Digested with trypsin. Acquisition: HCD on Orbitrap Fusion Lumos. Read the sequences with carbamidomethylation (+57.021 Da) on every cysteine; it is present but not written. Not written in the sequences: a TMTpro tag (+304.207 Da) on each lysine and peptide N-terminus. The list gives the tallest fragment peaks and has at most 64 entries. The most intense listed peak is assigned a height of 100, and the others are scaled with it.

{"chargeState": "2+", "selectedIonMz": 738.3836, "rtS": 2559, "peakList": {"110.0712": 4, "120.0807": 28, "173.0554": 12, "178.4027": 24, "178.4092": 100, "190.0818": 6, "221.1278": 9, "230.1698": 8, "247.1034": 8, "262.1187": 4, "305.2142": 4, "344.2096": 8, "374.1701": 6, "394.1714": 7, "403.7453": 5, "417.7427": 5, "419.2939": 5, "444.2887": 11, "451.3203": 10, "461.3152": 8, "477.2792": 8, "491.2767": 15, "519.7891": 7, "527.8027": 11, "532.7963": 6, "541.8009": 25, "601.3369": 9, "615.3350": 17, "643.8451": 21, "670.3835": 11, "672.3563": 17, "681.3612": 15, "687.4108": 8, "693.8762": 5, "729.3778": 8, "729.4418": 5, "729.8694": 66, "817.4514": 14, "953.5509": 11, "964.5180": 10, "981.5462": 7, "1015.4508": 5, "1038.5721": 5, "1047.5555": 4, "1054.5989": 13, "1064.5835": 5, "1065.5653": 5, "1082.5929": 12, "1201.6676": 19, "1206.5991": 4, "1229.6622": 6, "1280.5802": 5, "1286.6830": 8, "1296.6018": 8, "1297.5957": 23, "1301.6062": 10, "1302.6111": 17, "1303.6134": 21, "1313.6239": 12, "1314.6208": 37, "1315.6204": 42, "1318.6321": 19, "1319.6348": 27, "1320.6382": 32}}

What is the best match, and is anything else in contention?
RPEFFTFGGN [secure]

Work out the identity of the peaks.
  120.08 imm F
  173.06 y2-NH3
  190.08 y2
  247.10 y3
  262.12 FGG internal
  305.21 cleaved tag
  374.17 PEF internal
  394.17 y4
  461.32 b1
  491.28 b5++
  532.80 b6-H2O++
  541.80 b6++
  615.34 b7++
  643.85 b8++
  670.38 b3-NH3
  672.36 b9++
  687.41 b3
  729.38 parent-H2O++
  729.87 parent-NH3++
  817.45 b4-NH3
  953.55 a5
  964.52 b5-NH3
  981.55 b5
  1015.45 y9
  1054.60 a6
  1064.58 b6-H2O
  1065.57 b6-NH3
  1082.59 b6
  1201.67 a7
  1229.66 b7
  1286.68 b8

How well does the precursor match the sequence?
That is an error of -0.2 ppm, since the calculated m/z is 738.3838.

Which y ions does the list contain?
y2, y3, y4 and y9.